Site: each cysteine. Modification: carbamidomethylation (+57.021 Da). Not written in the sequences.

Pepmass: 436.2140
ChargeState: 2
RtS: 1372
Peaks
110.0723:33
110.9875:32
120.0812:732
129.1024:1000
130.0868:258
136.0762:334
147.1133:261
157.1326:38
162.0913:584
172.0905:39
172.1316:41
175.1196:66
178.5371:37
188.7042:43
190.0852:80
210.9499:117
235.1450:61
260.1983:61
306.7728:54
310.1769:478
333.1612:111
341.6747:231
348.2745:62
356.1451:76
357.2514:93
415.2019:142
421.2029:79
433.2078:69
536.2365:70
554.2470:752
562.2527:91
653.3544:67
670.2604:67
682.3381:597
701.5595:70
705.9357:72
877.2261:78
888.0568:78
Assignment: (+42.01)-FKDEYK
Est. probability: 98%
Other possibilities: nothing close
Mods: acetylation on the N-terminus
Calculated mass: 870.4123 Da
Explained intensity: 81%
Bonds covered: 5 of 5
Neutral mass: 870.413 Da
Assignments:
147.1133: y_1
310.1769: y_2
554.2470: y_4
682.3381: y_5
341.6747: y_5^2
190.0852: b_1
433.2078: b_3
562.2527: b_4
129.1024: y_1-H2O
130.0868: y_1-NH3
536.2365: y_4-H2O
333.1612: y_5-NH3^2
415.2019: b_3-H2O
162.0913: a_1
120.0812: imm(F)
136.0762: imm(Y)

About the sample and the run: This sample is of Homo sapiens origin. Digestion of the proteins employed trypsin. Fragmentation technique: HCD.